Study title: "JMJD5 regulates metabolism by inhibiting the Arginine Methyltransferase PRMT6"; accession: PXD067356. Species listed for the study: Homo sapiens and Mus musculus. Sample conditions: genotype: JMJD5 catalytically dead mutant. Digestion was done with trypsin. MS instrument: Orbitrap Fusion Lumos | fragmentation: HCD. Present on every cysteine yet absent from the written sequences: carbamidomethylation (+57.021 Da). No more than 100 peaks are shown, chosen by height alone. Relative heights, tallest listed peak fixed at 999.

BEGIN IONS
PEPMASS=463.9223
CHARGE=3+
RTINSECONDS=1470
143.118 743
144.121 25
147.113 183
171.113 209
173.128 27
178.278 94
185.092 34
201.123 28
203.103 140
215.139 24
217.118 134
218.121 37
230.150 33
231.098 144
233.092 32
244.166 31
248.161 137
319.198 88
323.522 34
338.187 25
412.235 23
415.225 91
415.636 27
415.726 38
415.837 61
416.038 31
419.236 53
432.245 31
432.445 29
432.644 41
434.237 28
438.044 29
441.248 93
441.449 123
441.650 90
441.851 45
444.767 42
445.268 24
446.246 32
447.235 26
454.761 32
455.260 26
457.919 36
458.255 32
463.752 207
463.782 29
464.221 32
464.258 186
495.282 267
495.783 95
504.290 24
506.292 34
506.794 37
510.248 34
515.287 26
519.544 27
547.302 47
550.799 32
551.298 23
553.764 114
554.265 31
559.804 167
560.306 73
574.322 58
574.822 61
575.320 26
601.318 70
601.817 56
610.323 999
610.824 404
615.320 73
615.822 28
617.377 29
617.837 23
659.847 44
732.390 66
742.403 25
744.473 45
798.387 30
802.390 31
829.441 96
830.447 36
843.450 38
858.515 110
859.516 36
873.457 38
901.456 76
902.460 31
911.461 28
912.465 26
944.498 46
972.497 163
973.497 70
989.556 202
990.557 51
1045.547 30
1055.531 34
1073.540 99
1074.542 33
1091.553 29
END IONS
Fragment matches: 143.118 [a2]; 144.121 [a2 isotope]; 147.113 [y1]; 171.113 [b2]; 201.123 [y4-NH3²⁺]; 203.103 [TE-CO internal]; 230.150 [y2-H2O]; 231.098 [TE internal]; 244.166 [a3]; 248.161 [y2]; 319.198 [y3]; 457.919 [prec-H2O³⁺]; 458.255 [prec-H2O³⁺ isotope]; 495.282 [y9²⁺]; 495.783 [y9²⁺ isotope]; 550.799 [y10-H2O²⁺]; 551.298 [y10-H2O²⁺ isotope]; 559.804 [y10²⁺]; 560.306 [y10²⁺ isotope]; 601.318 [y11-H2O²⁺]; 601.817 [y11-H2O²⁺ isotope]; 610.323 [y11²⁺]; 610.824 [y11²⁺ isotope]; 744.473 [y7]; 858.515 [y8]; 859.516 [y8 isotope]; 944.498 [a9]; 972.497 [b9]; 973.497 [b9 isotope]; 989.556 [y9]; 990.557 [y9 isotope]
Proposed sequence: AVTEMNGRIVATK
Chance of being right: 99%
Monoisotopic mass: 1388.7446 Da
Bonds covered: 9 of 12
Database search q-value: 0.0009
Observed mass: 1388.745 Da
Residues whose order the peaks leave open: A1-V2, G7-I9